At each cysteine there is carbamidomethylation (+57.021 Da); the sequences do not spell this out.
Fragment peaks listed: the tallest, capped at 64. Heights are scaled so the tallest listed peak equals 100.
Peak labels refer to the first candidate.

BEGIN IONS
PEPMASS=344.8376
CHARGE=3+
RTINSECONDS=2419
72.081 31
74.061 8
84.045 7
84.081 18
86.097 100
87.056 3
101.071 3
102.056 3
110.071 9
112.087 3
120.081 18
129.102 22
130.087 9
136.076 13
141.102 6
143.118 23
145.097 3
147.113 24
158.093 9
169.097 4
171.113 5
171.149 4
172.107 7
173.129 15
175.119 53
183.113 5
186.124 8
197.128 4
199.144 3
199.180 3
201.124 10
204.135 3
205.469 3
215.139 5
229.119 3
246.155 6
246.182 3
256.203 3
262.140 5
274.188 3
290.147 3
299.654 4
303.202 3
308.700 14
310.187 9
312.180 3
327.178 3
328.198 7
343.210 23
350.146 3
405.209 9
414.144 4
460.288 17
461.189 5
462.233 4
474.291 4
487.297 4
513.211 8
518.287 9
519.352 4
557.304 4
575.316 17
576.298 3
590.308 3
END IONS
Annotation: {"175.119": "y1 +R", "246.155": "y2 +A", "343.210": "y3 +P", "172.107": "y3++", "310.187": "y5++ +YL", "414.144": "b3 +M[+15.9949]EH", "158.093": "y1-NH3", "350.146": "b3-CH4SO", "513.211": "b4-CH4SO", "84.045": "E-H2O immonium", "86.097": "L/I immonium", "102.056": "E immonium", "110.071": "H immonium", "112.087": "R-NH3 immonium", "136.076": "Y immonium"}
Proposed sequence: M[+15.9949]EHYLPAR
Estimated confidence: 80%

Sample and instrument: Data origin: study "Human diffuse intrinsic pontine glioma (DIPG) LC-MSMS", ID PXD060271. Organism(s): Homo sapiens. For digestion, trypsin was used. Instrument and fragmentation method: Q Exactive HF, HCD.